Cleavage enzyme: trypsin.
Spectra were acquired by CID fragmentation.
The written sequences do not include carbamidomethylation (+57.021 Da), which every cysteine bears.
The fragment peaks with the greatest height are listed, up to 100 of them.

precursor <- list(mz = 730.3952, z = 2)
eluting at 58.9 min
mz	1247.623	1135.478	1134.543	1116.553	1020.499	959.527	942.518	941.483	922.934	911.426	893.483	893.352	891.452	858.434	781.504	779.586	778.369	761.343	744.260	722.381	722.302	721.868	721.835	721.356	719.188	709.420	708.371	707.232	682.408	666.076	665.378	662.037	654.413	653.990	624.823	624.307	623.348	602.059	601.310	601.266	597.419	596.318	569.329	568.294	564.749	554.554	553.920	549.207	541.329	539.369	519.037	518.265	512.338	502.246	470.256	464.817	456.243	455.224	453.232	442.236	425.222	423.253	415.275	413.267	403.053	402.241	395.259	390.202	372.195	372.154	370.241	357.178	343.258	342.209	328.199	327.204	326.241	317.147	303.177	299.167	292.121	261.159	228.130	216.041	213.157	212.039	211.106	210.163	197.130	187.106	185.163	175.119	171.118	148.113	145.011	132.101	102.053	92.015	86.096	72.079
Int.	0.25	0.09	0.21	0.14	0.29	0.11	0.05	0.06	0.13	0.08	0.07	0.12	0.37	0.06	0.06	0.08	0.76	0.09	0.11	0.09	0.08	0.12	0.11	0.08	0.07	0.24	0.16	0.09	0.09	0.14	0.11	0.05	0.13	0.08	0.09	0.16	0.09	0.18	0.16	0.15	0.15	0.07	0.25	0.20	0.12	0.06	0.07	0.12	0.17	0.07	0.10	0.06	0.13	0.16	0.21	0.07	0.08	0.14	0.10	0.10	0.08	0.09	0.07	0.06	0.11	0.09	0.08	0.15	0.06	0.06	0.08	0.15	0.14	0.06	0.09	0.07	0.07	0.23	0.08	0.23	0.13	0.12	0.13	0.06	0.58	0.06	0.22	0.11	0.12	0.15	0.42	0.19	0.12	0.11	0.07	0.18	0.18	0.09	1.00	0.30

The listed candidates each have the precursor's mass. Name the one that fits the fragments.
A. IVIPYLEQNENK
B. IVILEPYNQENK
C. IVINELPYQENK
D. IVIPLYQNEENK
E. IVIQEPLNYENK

The answer is C, IVINELPYQENK.

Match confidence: confident, 99%
Ion assignments: [(72.079, "imm. V"), (86.096, "imm. L/I"), (102.053, "imm. E"), (185.163, "a2"), (213.157, "b2"), (261.159, "y2"), (326.241, "b3"), (327.204, "internal VIN"), (357.178, "internal INE"), (372.195, "y3-H2O"), (390.202, "y3"), (423.253, "b4-NH3"), (456.243, "internal VINE"), (470.256, "internal INEL"), (502.246, "y8-NH3^2+"), (518.265, "y4"), (541.329, "a5"), (569.329, "b5"), (624.307, "y10^2+"), (654.413, "a6"), (665.378, "b6-NH3"), (682.408, "b6"), (721.868, "precursor-NH3^2+"), (761.343, "y6-NH3"), (778.369, "y6"), (891.452, "y7"), (942.518, "b8"), (1020.499, "y8"), (1116.553, "y9-H2O"), (1134.543, "y9"), (1247.623, "y10")]